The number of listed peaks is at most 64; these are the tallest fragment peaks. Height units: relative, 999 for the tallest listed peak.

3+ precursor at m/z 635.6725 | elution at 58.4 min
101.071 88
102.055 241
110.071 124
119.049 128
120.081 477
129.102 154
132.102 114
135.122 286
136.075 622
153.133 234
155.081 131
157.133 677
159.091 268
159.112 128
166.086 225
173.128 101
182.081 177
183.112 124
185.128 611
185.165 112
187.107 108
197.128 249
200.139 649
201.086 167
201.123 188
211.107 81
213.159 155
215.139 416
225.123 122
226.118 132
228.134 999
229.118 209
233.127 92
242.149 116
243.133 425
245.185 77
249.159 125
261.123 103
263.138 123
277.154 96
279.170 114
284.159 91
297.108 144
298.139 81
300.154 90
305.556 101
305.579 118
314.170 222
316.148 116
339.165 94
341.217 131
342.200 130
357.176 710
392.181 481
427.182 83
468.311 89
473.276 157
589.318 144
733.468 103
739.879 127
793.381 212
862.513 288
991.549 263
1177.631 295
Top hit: LAEISDVWEEMK[Label:13C(6)]TTLK[Label:13C(6)]
Conf.: near certain, 99%
Matched intensity: 29%
Bond coverage: 9 of 15
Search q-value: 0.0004
From protein: Spectrin beta chain, non-erythrocytic 1 (Sptbn1, Q62261)
Stretches of unproven order: L1-A2, S5-V7, M11-K12, T13-L15
Fragment assignments: E immonium (102.055) | y1-H2O (135.122) | y1 (153.133) | a2 (157.133) | W immonium (159.091) | b2 (185.128) | int. ISD-H2O (298.139) | b3 (314.170) | int. ISD (316.148) | y4 (468.311) | y9++ (589.318) | y6 (733.468) | y12++ (739.879) | y7 (862.513) | y8 (991.549) | y9 (1177.631)

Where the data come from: Origin (species): Mus musculus. Sample details: treatment: pulsed SILAC heavy lysine diet. Digestion enzyme: trypsin. Frag. method: HCD.